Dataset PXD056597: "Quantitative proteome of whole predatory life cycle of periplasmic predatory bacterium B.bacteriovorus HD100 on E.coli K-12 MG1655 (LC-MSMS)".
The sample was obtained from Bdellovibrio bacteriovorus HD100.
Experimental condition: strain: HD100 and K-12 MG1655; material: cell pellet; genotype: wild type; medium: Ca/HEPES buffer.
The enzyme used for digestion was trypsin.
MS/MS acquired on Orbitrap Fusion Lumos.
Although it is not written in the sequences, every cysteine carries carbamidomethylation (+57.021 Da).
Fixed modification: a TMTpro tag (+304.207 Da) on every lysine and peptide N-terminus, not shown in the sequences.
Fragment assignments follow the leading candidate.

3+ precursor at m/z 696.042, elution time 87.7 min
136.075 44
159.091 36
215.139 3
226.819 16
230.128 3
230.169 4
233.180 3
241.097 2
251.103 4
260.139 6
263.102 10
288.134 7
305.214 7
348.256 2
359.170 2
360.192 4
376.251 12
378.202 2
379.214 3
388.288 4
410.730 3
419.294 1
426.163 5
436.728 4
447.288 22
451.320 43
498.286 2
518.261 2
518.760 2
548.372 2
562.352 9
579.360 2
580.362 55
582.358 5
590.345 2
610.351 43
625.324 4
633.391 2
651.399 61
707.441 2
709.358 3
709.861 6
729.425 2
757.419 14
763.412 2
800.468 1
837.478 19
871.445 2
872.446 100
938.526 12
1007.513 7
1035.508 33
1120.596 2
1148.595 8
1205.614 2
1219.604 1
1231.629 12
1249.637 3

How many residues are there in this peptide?
The peptide has 12 residues.

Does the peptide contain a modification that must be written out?
No, nothing to report.

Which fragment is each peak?
imm(Y) (136.075) | imm(W) (159.091) | internal-LT (215.139) | internal-TW-CO (260.139) | internal-FD (263.102) | internal-TW (288.134) | intact tag (305.214) | a1+ (348.256) | internal-TWA (359.170) | internal-YLT-H2O (360.192) | b1+ (376.251) | internal-YLT (378.202) | y4-NH3++ (410.730) | a2+ (419.294) | internal-YFD (426.163) | b2+ (447.288) | y1+ (451.320) | y2-H2O+ (562.352) | y2+ (580.362) | a3+ (582.358) | b3+ (610.351) | y3-H2O+ (633.391) | y3+ (651.399) | a4+ (729.425) | b4+ (757.419) | y4+ (837.478) | b5+ (872.446) | y5+ (938.526) | a6+ (1007.513) | b6+ (1035.508) | a7+ (1120.596) | b7+ (1148.595) | b8-H2O+ (1231.629) | b8+ (1249.637)

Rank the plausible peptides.
AAYFDYLTWAEK (confidence 0.99)

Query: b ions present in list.
b1, b2, b3, b4, b5, b6, b7 and b8.